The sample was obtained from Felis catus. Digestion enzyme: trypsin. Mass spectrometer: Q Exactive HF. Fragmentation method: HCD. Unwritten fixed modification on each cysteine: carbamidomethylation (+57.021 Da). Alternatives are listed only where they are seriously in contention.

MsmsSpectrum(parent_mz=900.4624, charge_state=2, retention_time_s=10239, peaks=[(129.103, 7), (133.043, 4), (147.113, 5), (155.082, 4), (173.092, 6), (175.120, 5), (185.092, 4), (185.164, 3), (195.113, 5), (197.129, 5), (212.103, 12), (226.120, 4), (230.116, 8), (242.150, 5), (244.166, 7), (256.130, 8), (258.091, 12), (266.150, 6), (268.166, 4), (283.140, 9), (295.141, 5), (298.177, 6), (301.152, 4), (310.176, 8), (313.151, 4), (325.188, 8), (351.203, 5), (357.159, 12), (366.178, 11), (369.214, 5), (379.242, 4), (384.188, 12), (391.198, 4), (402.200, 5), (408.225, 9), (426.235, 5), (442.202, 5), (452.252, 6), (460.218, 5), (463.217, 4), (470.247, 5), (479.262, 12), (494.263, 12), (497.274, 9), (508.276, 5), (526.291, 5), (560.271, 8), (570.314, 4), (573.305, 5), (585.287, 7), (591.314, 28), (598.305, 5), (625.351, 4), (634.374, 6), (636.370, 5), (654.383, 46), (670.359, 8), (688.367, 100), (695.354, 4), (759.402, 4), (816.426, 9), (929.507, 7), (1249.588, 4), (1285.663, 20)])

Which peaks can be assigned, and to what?
- 147.113: y1
- 310.176: y2
- 494.263: y4
- 591.314: y5
- 688.367: y6
- 759.402: y7
- 816.426: y8
- 929.507: y9
- 1285.663: y12
- 230.116: b3
- 301.152: b4
- 402.200: b5
- 129.103: y1-H2O
- 573.305: y5-H2O
- 670.359: y6-H2O
- 212.103: b3-H2O
- 283.140: b4-H2O
- 384.188: b5-H2O
- 497.274: b6-H2O
- 155.082: internal AT-H2O
- 173.092: internal AT
- 185.092: internal PS
- 195.113: internal PP
- 226.120: internal GAP
- 242.150: internal LGA
- 258.091: internal PC
- 266.150: internal APP
- 357.159: internal PCV
- 470.247: internal LPCV
- 598.305: internal PCVLGA
- 133.043: immonium C(cam)

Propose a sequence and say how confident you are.
GATATLPCVLGAPPPSYK
Certainty: fairly high